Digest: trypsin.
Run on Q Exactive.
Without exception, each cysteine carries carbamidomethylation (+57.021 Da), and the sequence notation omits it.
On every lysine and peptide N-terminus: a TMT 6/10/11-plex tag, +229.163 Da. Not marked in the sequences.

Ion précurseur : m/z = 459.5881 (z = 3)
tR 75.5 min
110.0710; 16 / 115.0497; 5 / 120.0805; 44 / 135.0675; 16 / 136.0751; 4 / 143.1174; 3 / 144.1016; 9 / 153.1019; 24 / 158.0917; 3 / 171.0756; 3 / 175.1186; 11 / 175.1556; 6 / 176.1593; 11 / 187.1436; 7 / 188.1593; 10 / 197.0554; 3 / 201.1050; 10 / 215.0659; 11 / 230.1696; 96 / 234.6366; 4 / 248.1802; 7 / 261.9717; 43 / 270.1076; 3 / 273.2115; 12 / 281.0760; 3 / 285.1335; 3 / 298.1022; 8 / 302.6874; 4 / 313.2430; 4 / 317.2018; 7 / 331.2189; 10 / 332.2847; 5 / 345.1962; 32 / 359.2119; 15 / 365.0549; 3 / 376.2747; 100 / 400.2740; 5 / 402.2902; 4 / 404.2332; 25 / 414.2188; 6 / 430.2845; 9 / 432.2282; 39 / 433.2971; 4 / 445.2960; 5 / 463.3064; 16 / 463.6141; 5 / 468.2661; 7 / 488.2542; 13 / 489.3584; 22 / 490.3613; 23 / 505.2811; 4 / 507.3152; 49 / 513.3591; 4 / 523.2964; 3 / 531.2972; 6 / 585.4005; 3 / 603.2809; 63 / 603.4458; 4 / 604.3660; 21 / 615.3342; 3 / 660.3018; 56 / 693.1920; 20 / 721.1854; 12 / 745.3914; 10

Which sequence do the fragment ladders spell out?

The neutral mass calculated from the precursor m/z 459.5881 and charge 3+ is 1375.742 Da.

The y-ion series, read from the C-terminus, with a start of 19.018 (water plus a proton):
y1 376.2747: +357.2569 = K(+229.16)
y2 507.3152: +131.0405 = M
y3 604.3660: +97.0508 = P
Taking the last y ion from MH+ leaves 772.38 = a gap of unknown composition

Beginning at a proton (1.007), read the b ions from the N-terminus:
b1 359.2119: +358.2046 = E with the terminal +229.16
b2 488.2542: +129.0423 = E
b3 603.2809: +115.0267 = a mass that would fit D
b4 660.3018: +57.0209 = G

Given the precursor mass, the b ion at 660.3018 and the y ion at 604.3660 break bonds that are 113.09 apart: L/I

These singly charged ions give only part of the sequence: EE<115.0267>GLPMK. Each L may be isoleucine.

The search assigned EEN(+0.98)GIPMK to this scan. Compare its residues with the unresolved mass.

Gap 115.0267 -> N(+0.98) (115.027)
Its calculated mass is 1375.742 Da, and the precursor gives 1375.742.

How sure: 99%
Fragment annotation:
m/z 230.1696: whole tag
m/z 302.6874: y3++
m/z 331.2189: a1
m/z 359.2119: b1
m/z 376.2747: y1
m/z 488.2542: b2
m/z 507.3152: y2
m/z 603.2809: b3
m/z 604.3660: y3
m/z 660.3018: b4